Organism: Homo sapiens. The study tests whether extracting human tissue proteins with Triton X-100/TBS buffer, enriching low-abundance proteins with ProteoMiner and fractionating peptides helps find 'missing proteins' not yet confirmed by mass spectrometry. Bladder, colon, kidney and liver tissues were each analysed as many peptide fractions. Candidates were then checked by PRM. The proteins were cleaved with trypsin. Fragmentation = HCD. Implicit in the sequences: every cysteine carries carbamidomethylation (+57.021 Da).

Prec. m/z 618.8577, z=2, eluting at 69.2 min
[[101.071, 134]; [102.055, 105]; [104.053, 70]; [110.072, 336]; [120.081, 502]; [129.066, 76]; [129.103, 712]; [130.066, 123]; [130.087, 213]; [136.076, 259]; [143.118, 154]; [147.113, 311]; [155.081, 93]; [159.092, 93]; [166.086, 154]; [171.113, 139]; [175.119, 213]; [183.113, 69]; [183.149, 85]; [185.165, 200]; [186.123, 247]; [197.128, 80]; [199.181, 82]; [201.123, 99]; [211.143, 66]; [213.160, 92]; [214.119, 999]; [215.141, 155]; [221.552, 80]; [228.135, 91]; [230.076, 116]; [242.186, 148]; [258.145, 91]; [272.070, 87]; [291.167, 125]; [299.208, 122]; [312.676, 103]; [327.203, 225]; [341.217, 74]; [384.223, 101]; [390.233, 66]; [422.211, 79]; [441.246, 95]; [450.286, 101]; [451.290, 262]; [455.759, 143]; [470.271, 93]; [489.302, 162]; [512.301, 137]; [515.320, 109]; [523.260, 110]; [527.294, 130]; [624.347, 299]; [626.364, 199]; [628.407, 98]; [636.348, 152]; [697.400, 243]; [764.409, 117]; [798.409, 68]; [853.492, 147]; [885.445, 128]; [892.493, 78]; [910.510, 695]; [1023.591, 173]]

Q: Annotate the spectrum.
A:
- 101.071: Imm-Q
- 110.072: Imm-H
- 129.103: y1-H2O
- 130.087: y1-NH3
- 143.118: internal LG-CO
- 147.113: y1
- 171.113: internal LG
- 186.123: a2
- 197.128: internal TL-H2O
- 214.119: b2
- 215.141: internal TL
- 228.135: internal LGG
- 258.145: y2-NH3
- 299.208: a3
- 327.203: b3
- 341.217: internal LLGG
- 384.223: b4
- 441.246: b5
- 455.759: y9^2+
- 489.302: y4
- 512.301: y10^2+
- 626.364: y5
- 697.400: y6
- 853.492: y8
- 892.493: y9-H2O
- 910.510: y9
- 1023.591: y10

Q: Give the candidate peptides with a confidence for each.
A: [Carbamyl]-GLLGGVAHTLQK
Assignment confidence: 0.99
Other candidates: none found

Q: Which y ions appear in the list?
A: y1, y4, y5, y6, y8, y9 and y10.

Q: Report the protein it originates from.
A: Perilipin-1 (PLIN1, O60240), residues 330 to 341.

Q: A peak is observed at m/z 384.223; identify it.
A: m/z: 384.223 | Ion: b4 | Description: the first 4 residues (GLLG), charge 1+

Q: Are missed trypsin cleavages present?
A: None present.